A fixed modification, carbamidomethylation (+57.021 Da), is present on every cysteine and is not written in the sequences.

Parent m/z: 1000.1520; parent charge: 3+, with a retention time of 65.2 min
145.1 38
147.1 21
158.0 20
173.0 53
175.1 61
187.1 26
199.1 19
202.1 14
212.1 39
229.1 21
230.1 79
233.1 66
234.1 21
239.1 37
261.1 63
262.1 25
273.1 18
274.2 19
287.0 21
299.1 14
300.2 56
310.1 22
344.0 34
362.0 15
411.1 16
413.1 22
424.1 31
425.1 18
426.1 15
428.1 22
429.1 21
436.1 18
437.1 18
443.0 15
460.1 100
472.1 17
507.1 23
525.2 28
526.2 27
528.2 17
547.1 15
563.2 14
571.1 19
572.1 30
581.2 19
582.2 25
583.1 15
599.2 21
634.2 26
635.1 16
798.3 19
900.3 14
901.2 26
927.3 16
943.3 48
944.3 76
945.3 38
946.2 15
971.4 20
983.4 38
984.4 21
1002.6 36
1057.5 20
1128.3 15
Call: TATKPYYTMEDVNNDKAIPTYSNAYK [90%]
Modifications: none; Precursor mass error: +9.2 ppm; From protein: Conserved structural protein (ORF84, F1D1A6); Position in protein: 37-62; Observed mass: 2997.434 Da; Stretches of unproven order: T1-A2, K4-Y7, T8-M9, E10-I18, P19-Y21, S22-A24
Explained peaks: [(145.1, "a2+"), (147.1, "y1+"), (173.0, "b2+"), (274.2, "b3+"), (310.1, "y2+"), (413.1, "b7++"), (472.1, "y8++"), (582.2, "y5+"), (927.3, "b16-H2O++"), (943.3, "y8+"), (971.4, "y17++"), (1057.5, "b9+")]

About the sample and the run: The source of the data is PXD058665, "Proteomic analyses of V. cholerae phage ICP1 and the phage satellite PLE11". Organisms in this study: Vibrio cholerae O1 biovar El Tor str. N16961 and Vibrio phage ICP1_2006_E. Conditions of this sample: strain: ICP1_2006_Dha_E deltaCRISPR deltacas2-3; material: purified ICP1 virions; genotype: PLE-negative host; treatment: infection with ICP1_2006_Dha_E deltaCRISPR deltacas2-3 at MOI 2.5. Enzymatic digestion was performed using trypsin. Instrument used: Orbitrap Fusion Lumos. Fragmentation used: HCD. Fragment m/z values are accurate only to about 0.5.